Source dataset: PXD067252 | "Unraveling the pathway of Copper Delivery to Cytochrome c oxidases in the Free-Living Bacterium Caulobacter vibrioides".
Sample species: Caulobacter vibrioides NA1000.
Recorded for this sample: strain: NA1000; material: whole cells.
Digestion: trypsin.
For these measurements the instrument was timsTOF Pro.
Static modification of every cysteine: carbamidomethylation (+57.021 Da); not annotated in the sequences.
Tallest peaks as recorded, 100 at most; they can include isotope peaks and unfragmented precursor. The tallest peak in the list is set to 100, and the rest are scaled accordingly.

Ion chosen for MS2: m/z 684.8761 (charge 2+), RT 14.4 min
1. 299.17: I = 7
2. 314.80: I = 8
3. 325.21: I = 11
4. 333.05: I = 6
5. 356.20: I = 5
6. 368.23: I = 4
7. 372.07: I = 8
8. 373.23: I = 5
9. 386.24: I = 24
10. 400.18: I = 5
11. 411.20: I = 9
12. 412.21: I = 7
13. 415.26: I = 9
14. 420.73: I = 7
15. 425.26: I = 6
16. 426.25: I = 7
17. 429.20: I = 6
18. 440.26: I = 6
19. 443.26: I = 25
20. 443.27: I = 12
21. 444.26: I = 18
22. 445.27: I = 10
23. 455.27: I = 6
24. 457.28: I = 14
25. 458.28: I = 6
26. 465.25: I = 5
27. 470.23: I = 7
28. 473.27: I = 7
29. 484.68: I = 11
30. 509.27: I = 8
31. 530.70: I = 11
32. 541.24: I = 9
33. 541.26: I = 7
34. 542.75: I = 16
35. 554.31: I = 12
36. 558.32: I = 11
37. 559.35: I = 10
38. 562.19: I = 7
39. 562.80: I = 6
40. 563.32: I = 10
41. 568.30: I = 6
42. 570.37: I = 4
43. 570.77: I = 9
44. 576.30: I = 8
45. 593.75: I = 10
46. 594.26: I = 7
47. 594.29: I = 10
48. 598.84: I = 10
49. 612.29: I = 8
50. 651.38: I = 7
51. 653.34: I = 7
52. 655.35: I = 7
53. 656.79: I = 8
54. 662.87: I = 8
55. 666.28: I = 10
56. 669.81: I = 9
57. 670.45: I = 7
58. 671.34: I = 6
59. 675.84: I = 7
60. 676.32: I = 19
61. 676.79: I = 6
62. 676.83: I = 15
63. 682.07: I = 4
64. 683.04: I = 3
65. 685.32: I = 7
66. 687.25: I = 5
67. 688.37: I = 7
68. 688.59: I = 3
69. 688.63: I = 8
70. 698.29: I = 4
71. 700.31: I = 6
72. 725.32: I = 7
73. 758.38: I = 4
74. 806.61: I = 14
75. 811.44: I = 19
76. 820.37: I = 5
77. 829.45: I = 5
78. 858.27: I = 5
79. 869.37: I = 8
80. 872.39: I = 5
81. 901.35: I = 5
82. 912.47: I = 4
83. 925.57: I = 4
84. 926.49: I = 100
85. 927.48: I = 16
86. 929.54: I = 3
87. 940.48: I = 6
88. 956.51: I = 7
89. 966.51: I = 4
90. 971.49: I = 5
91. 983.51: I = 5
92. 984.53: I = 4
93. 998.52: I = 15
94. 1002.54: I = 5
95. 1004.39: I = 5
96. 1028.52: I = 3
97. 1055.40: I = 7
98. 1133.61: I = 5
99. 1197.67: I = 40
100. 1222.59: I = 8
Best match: TAAKAPAAETAPAAK - 0.99
Calculated monoisotopic mass: 1367.7409 Da
Cleavages seen: 7 of 14
Source protein: Esterase lipase family protein FzeB (fzeB, A0A0H3CDE1)
Position in protein: 375-389
Protein's organism: Caulobacter vibrioides
Neutral mass: 1367.738 Da
Order not fixed by the main ion series: T1-A2, K4-A5, P6-E9, P12-A13, A14-K15
Peaks accounted for: 386.24 y4 | 457.28 y5 | 558.32 y6 | 926.49 y10 | 563.32 y12^2 | 598.84 y13^2 | 443.26 b5 | 811.44 b9 | 912.47 b10 | 983.51 b11 | 576.30 b13^2 | 368.23 y4-18 | 554.31 y12-18^2 | 425.26 b5-18 | 415.26 a5 | 470.23 PAAET internal | 541.26 PAAETA internal | 458.28 y5 13C